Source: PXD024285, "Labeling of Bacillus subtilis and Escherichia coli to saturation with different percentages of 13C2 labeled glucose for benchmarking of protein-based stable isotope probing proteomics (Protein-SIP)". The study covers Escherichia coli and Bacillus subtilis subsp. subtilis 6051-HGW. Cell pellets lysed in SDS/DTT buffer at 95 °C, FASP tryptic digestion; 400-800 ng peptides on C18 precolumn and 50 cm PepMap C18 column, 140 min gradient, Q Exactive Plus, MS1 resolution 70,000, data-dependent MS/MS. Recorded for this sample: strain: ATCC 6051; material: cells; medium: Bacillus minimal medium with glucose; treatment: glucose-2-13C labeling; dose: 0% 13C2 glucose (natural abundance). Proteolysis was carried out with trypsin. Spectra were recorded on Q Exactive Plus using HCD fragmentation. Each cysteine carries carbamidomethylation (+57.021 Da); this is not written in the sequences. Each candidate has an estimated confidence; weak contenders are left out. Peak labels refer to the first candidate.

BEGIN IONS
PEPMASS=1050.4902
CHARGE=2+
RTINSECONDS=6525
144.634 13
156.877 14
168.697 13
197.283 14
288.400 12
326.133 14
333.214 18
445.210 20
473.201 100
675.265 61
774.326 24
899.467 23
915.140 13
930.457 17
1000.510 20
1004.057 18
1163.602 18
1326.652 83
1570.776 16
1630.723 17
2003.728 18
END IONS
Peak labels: 333.214 (y3+), 899.467 (y8+), 1000.510 (y9+), 1163.602 (y10+), 1326.652 (y11+), 326.133 (b3+), 473.201 (b4+), 675.265 (b6+), 774.326 (b7+), 445.210 (a4+)
Interpretation: [Gln->pyro-Glu]-QVDFSDVYYTANHMIVSK (90%)
Modifications: cyclisation to pyroglutamate on the N-terminus
Chemical formula: C95H138N22O30S
Calculated mass: 2098.9670 Da
Precursor mass error: -0.5 ppm
Share of listed intensity explained: 70%
Bonds covered: 8 of 17
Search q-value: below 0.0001
Organism: Bacillus subtilis
Residues the ladder does not order: Q1-D3, S5-D6, A11-I15, V16-K18